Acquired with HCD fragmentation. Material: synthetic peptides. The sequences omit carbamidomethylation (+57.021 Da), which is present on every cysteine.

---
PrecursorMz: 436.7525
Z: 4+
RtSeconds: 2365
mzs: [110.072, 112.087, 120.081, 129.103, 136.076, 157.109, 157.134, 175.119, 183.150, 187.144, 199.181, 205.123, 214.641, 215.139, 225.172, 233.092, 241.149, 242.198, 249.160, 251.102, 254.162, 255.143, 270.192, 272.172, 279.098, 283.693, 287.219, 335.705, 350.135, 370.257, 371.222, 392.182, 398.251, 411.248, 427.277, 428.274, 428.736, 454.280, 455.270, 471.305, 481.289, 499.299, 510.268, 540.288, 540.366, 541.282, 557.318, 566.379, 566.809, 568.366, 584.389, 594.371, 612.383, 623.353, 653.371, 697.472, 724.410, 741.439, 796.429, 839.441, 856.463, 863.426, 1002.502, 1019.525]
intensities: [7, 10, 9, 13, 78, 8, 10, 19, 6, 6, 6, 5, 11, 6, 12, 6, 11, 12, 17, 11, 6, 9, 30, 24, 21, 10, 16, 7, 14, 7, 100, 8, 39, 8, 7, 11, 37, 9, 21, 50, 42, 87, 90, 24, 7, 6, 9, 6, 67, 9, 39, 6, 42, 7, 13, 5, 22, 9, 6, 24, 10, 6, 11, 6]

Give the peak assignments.
- 112.087: imm R-NH3
- 136.076: imm Y
- 157.109: y1-H2O
- 175.119: y1
- 187.144: internal TL-CO
- 214.641: y3++
- 215.139: internal TL
- 241.149: b4-H2O++
- 242.198: a2
- 251.102: internal YD-CO
- 254.162: y2-H2O
- 255.143: y2-NH3
- 270.192: b2
- 272.172: y2
- 279.098: internal YD
- 335.705: y5++
- 350.135: internal YDA
- 370.257: a3
- 371.222: y6++
- 392.182: internal IYD
- 398.251: b3
- 411.248: y3-NH3
- 428.274: y3
- 428.736: y7++
- 471.305: a4
- 481.289: b4-H2O
- 499.299: b4
- 510.268: y8++
- 540.288: y4-NH3
- 557.318: y4
- 566.809: y9++
- 584.389: a5
- 594.371: b5-H2O
- 612.383: b5
- 623.353: y10++
- 653.371: y5-NH3
- 724.410: y6-NH3
- 741.439: y6
- 839.441: y7-NH3
- 856.463: y7
- 1002.502: y8-NH3
- 1019.525: y8

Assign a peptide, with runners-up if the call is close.
RIQTLIYDALERPR - 99%

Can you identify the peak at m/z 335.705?
Identity of m/z 335.705: y5++ - the last 5 residues (LERPR), charge 2+.

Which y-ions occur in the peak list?
y1, y2, y3, y4, y5, y6, y7, y8, y9 and y10.